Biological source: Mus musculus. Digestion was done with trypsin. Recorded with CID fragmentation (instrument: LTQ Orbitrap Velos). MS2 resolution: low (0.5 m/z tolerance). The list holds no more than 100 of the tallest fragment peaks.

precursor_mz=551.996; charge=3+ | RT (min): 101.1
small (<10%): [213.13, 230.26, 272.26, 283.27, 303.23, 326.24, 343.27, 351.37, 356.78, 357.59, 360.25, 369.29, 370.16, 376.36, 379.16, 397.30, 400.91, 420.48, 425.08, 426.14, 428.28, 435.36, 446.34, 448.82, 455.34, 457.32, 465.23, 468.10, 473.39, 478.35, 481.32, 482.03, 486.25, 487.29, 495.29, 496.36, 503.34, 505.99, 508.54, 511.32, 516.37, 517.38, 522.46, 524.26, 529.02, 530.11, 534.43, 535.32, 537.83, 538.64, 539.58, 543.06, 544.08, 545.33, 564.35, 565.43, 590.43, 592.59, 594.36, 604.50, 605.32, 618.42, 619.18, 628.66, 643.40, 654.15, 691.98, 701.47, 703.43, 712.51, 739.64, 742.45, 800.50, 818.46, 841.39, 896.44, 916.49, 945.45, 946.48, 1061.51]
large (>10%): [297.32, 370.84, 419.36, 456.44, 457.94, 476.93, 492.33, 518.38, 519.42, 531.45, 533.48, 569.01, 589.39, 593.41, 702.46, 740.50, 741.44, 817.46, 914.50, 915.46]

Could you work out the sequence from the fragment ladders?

The 3+ precursor at m/z 551.996 corresponds to a neutral mass of 1652.966 Da.

y series, C-terminal residue first, counted from water plus a proton (19.018):
y2 272.26: +253.24 = a gap (could be P + R, in either order)
y4 518.38: +246.12 = a gap (could be D + M, or F + V, or M(+15.99) + V, in either order)
y5 589.39: +71.01 = A
y6 702.46: +113.07 = L/I
y7 817.46: +115.00 = D
y8 914.50: +97.04 = P
y9 1061.51: +147.01 = F
Beyond the last y ion, up to the whole peptide (MH+): 592.46 = residues not identified by this step

Reading the b ions from the N-terminus, with a proton (1.007) as the start:
b1 343.27: +342.26 = L/I with the terminal +229.16
b2 456.44: +113.17 = L/I
b3 593.41: +136.97 = H

That gives (+229.16)-LLHFPDLA<246.12><253.24>; these steps do not settle the rest. L = Leu or Ile.

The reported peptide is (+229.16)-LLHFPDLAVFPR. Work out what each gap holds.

The gap of 246.12 is VF, calculated 246.137.
The gap of 253.24 is PR, calculated 253.154.
Its calculated mass is 1652.961 Da, and the precursor gives 1652.966.

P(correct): 99%
Assigned peaks:
y2: 272.26
b3²⁺: 297.32
b1: 343.27
b4²⁺: 370.84
y3 or b5²⁺: 419.36
b2: 456.44
b2 13C: 457.32
y8²⁺: 457.94
b6²⁺: 476.93
y4: 518.38
y4 13C: 519.42
y9²⁺: 531.45
b7²⁺: 533.48
a3: 565.43
b8²⁺: 569.01
y5: 589.39
y5 13C: 590.43
b3: 593.41
b3 13C: 594.36
b9²⁺: 618.42
b10²⁺: 691.98
y6: 702.46
y6 13C: 703.43
b4 or b11²⁺: 740.50
y7: 817.46
y7 13C: 818.46
y8: 914.50
y8 13C: 915.46
y9: 1061.51